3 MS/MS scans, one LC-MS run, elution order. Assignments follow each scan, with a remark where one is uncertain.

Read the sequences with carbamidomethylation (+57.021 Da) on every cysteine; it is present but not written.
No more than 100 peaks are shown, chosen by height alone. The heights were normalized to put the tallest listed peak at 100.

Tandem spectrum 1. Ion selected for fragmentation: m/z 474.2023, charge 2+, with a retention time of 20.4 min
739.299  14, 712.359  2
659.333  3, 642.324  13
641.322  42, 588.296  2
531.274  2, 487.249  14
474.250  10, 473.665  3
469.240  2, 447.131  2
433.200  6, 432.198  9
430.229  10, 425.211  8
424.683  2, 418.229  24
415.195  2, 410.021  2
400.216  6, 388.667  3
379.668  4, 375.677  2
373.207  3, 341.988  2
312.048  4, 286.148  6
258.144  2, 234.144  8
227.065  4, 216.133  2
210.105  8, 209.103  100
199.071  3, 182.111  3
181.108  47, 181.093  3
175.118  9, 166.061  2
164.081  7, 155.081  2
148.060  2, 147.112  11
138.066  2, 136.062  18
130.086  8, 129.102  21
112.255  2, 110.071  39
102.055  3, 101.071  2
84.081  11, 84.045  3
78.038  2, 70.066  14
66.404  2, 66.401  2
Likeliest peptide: HAPGS[Phospho]PSSK 0.98
Marked peaks:
m/z 70.066: imm. P
m/z 84.081: imm. K-NH3
m/z 110.071: imm. H
m/z 129.102: y1-H2O
m/z 130.086: y1-NH3
m/z 147.112: y1
m/z 155.081: int PG
m/z 181.108: a2
m/z 182.111: a2 M+1
m/z 209.103: b2
m/z 210.105: b2 M+1
m/z 216.133: y2-H2O
m/z 234.144: y2
m/z 400.216: y4-H2O
m/z 418.229: y4
m/z 425.211: p-H3PO4++
m/z 432.198: b5-H3PO4
m/z 487.249: y5-H3PO4
m/z 641.322: y7-H3PO4
m/z 642.324: y7-H3PO4 M+1
m/z 712.359: y8-H3PO4
m/z 739.299: y7

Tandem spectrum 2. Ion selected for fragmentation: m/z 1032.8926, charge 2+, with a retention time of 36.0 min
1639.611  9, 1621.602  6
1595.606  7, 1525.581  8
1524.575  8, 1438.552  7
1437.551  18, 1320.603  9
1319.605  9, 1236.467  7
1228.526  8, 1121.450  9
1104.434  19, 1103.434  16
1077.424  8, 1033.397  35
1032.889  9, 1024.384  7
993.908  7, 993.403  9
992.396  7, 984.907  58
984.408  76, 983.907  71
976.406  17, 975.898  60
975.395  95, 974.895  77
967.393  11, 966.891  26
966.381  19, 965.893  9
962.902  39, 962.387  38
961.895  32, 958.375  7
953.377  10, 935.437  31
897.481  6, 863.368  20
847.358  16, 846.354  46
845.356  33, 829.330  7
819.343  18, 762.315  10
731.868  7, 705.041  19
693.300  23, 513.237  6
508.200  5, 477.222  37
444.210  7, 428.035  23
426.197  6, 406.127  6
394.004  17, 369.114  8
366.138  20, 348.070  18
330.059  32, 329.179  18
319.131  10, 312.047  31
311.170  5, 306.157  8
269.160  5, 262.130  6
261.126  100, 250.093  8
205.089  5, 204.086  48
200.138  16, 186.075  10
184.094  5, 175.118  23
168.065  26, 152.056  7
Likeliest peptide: KAENSSNDEETS[Phospho]SEGNMR 0.90
Marked peaks:
m/z 175.118: y1
m/z 200.138: b2
m/z 306.157: y2
m/z 311.170: b3-H2O
m/z 329.179: b3
m/z 426.197: b4-NH3
m/z 477.222: y4
m/z 693.300: y6
m/z 762.315: y7-H3PO4
m/z 829.330: b8-NH3
m/z 846.354: b8
m/z 847.358: b8 M+1
m/z 863.368: y8-H3PO4
m/z 958.375: b9-NH3
m/z 983.907: p-H3PO4++
m/z 984.408: p-H3PO4++ M+1
m/z 984.907: p-H3PO4++ M+2
m/z 992.396: y9-H3PO4
m/z 993.403: y9-H3PO4 M+1
m/z 1024.384: p-NH3++
m/z 1032.889: p++
m/z 1104.434: b10
m/z 1121.450: y10-H3PO4
m/z 1236.467: y11-H3PO4
m/z 1437.551: y13-H3PO4
m/z 1438.552: y13-H3PO4 M+1
m/z 1524.575: y14-H3PO4
m/z 1525.581: y14-H3PO4 M+1

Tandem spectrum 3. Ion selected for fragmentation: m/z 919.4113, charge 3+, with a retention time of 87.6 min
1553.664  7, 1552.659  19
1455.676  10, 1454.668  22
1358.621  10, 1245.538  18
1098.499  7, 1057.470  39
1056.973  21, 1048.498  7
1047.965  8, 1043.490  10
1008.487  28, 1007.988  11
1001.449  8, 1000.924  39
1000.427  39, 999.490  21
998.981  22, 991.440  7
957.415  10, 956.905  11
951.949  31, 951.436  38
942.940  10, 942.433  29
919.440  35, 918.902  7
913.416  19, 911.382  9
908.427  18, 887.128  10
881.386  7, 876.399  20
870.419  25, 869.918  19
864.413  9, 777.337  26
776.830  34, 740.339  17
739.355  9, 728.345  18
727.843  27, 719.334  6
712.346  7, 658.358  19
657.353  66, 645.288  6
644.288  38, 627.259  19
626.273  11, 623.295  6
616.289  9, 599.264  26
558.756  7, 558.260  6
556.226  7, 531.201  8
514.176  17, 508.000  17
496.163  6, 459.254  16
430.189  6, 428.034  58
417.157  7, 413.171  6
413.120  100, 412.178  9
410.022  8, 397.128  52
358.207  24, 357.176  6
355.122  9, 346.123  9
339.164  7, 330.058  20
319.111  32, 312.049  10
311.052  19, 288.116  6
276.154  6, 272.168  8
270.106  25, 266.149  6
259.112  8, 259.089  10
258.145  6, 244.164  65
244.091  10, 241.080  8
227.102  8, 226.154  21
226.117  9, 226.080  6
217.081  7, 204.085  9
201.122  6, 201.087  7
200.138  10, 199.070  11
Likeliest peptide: ASEENLLSSSSVPSADRDSS[Phospho]PTTNPK 0.70; alternatively ASEENLLSSSSVPSADRDS[Phospho]SPTTNPK 0.25
Localization is not certain.
Marked peaks (best match):
m/z 226.154: y2-H2O
m/z 244.164: y2
m/z 270.106: b3-H2O
m/z 288.116: b3
m/z 339.164: int ENL-H2O
m/z 346.123: int SEE
m/z 357.176: int ENL
m/z 358.207: y3
m/z 417.157: b4
m/z 459.254: y4
m/z 514.176: b5-NH3
m/z 531.201: b5
m/z 616.289: a6
m/z 626.273: b6-H2O
m/z 627.259: b6-NH3
m/z 644.288: b6
m/z 645.288: b6 M+1
m/z 657.353: y6
m/z 658.358: y6 M+1
m/z 727.843: y14-H3PO4++
m/z 728.345: y14-H3PO4++ M+1
m/z 739.355: b7-H2O
m/z 740.339: b7-NH3
m/z 776.830: y14++
m/z 777.337: y14++ M+1
m/z 864.413: y17-H3PO4++
m/z 911.382: y8
m/z 913.416: p-H2O+++
m/z 951.436: y19-H3PO4++
m/z 956.905: y18++
m/z 1000.427: y19++
m/z 1000.924: y19++ M+1
m/z 1001.449: b10-NH3
m/z 1007.988: y20-H3PO4++
m/z 1047.965: y20-H2O++
m/z 1056.973: y20++
m/z 1057.470: y20++ M+1
m/z 1454.668: y14-H3PO4
m/z 1455.676: y14-H3PO4 M+1
m/z 1552.659: y14
m/z 1553.664: y14 M+1

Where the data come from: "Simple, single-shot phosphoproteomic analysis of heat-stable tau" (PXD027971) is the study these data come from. Organisms in this study: Macaca mulatta and Rattus norvegicus. Conditions of this sample: material: dorsolateral prefrontal cortex; time: 28.6 years of age; age group: aged; extract: heat-stable fraction, TiO2 phosphopeptide enrichment. Digestion was done with trypsin. Which instrument? Q Exactive.